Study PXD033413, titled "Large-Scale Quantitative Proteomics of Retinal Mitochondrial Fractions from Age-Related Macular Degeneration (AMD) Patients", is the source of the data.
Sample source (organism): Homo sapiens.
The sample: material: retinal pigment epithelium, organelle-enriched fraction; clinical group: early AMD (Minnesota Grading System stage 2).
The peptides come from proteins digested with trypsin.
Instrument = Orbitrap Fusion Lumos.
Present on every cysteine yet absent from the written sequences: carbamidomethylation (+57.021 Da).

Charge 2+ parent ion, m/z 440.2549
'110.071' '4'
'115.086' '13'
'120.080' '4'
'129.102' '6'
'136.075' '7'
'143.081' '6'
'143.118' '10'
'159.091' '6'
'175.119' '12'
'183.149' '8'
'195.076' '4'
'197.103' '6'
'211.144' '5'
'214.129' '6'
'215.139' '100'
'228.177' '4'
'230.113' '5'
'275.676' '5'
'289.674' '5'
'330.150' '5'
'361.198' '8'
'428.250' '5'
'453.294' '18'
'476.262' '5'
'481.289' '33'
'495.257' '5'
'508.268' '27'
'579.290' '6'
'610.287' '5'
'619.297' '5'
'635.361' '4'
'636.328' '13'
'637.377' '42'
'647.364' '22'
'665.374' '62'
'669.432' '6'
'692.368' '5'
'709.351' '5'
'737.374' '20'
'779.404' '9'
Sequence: GRPGLPSPV
Match confidence: near certain
Calculated monoisotopic mass: 878.4974 Da
Mass error: -2.4 ppm
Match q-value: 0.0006
Source protein: Receptor for retinol uptake STRA6 (STRA6, Q9BX79)
Protein positions: 83-91
Taxon: Homo sapiens
Termini: one end was not made by the enzyme
Order not fixed by the main ion series: G1-R2, P3-L5, P8-V9
Identified fragments:
mz,ion
215.139,y2+
214.129,b2+
481.289,b5+
289.674,b6++
665.374,b7+
197.103,b2-NH3+
647.364,b7-H2O+
453.294,a5+
637.377,a7+
183.149,internal LP-CO
211.144,internal LP